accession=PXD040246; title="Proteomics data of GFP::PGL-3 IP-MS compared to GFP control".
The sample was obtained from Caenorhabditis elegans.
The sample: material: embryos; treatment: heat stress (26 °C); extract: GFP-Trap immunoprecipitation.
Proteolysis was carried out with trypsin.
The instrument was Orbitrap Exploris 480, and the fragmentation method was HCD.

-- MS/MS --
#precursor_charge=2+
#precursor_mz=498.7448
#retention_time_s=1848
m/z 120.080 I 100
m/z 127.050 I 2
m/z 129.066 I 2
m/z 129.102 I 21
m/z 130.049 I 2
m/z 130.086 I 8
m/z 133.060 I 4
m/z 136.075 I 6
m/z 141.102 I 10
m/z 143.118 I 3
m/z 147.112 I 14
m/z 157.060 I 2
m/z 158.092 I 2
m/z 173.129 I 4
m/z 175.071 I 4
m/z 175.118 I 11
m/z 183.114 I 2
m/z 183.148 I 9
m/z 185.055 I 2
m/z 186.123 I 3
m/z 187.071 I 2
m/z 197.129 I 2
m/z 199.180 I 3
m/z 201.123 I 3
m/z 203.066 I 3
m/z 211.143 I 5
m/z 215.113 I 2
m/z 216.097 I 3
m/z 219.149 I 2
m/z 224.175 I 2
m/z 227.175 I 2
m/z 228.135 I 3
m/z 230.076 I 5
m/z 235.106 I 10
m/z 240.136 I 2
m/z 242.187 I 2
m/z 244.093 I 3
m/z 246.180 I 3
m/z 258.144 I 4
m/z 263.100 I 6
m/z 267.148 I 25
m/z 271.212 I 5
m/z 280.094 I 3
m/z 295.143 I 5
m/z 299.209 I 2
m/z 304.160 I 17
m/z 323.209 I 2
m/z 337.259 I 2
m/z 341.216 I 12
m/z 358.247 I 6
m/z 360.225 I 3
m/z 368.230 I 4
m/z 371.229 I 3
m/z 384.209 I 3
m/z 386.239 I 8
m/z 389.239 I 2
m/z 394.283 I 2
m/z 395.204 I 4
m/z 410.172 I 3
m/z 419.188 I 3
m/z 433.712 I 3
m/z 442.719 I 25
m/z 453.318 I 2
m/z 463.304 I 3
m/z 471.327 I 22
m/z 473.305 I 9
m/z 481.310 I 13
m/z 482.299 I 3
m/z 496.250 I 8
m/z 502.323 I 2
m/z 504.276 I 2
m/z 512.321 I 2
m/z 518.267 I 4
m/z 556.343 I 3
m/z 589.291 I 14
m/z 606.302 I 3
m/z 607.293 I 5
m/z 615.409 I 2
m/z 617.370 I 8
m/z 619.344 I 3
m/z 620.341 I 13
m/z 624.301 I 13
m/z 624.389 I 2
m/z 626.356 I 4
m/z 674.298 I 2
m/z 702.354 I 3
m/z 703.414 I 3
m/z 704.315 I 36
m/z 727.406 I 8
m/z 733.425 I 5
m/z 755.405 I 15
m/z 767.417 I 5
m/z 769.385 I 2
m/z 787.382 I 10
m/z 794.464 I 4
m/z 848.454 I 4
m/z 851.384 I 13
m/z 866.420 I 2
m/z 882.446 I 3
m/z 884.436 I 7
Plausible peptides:
1. GGDFM[+15.9949]LNVK (99%)
Molecular formula: C43H69N11O14S
Theoretical neutral mass: 995.4746 Da
Error: +0.4 ppm
Intensity explained: 29%
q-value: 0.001
Measured neutral mass: 995.475 Da
Fragment assignments: 120.080 (immonium F), 129.102 (y1-H2O), 147.112 (y1), 620.341 (y5), 473.305 (y4), 130.086 (y1-NH3), 230.076 (b3), 767.417 (y6), 360.225 (y3), 246.180 (y2), 703.414 (y6-CH4SO), 556.343 (y5-CH4SO), 384.209 (y6++), 882.446 (y7)